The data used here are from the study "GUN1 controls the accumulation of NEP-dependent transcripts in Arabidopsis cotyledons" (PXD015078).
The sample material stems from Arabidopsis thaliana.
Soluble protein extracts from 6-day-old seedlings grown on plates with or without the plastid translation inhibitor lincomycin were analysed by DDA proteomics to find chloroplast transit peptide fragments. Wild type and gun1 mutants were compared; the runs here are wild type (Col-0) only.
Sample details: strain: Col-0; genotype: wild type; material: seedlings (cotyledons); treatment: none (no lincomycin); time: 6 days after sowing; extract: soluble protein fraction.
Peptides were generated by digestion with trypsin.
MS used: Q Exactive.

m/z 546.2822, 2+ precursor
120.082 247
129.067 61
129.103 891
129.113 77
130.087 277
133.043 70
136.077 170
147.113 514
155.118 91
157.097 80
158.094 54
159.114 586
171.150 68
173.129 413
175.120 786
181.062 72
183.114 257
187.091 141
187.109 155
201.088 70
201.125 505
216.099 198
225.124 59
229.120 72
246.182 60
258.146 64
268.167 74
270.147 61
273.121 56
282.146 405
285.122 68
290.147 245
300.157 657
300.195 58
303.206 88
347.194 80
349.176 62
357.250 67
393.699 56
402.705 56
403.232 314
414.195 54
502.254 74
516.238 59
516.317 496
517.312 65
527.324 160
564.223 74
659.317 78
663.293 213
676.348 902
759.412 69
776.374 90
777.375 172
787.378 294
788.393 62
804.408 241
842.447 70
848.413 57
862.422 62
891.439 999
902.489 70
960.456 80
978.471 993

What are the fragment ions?
175.120 → y1 +R
290.147 → y2 +D
403.232 → y3 +I
516.317 → y4 +L
676.348 → y5 +C[+57.0215]
804.408 → y6 +Q
402.705 → y6 2+
891.439 → y7 +S
978.471 → y8 +S
201.125 → b2 +LS
158.094 → y1-NH3
273.121 → y2-NH3
659.317 → y5-NH3
787.378 → y6-NH3
393.699 → y6-H2O 2+
960.456 → y8-H2O
183.114 → b2-H2O
270.147 → b3-H2O
173.129 → a2
216.099 → internal SQ
229.120 → internal ID
129.113 → Imm-R
133.043 → Imm-C(cam)

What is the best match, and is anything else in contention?
LSSQC[+57.0215]LIDR
Match probability: 0.99
Could also be: none found